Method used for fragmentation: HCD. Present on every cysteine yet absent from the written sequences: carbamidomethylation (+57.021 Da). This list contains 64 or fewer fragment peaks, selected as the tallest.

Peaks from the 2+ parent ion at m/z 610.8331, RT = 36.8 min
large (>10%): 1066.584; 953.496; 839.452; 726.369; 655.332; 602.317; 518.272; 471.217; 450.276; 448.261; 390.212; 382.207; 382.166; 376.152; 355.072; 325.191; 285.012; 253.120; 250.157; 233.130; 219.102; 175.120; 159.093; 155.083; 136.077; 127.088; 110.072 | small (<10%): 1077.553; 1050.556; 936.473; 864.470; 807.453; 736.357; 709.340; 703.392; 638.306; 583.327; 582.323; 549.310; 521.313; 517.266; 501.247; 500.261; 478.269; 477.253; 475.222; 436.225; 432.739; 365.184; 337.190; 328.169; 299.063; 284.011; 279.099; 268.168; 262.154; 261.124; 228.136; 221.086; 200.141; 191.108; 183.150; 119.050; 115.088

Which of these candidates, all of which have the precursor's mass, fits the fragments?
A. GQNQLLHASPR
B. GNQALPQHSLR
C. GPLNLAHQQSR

C, peptide GPLNLAHQQSR. b and y ions matched to peaks: 2 for A, 2 for B and 16 for C.

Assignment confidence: 99%
Annotation: [(175.120, "y1"), (262.154, "y2"), (390.212, "y3"), (518.272, "y4"), (655.332, "y5"), (328.169, "y5++"), (726.369, "y6"), (839.452, "y7"), (953.496, "y8"), (477.253, "y8++"), (1066.584, "y9"), (582.323, "y10++"), (155.083, "b2"), (268.168, "b3"), (382.207, "b4"), (703.392, "b7"), (500.261, "y4-H2O"), (501.247, "y4-NH3"), (638.306, "y5-NH3"), (709.340, "y6-NH3"), (936.473, "y8-NH3"), (250.157, "b3-H2O"), (365.184, "b4-NH3"), (478.269, "b5-NH3"), (549.310, "b6-NH3"), (127.088, "a2"), (602.317, "prec-NH3++"), (200.141, "internal-LN-CO"), (228.136, "internal-LN"), (325.191, "internal-PLN"), (110.072, "imm(H)")]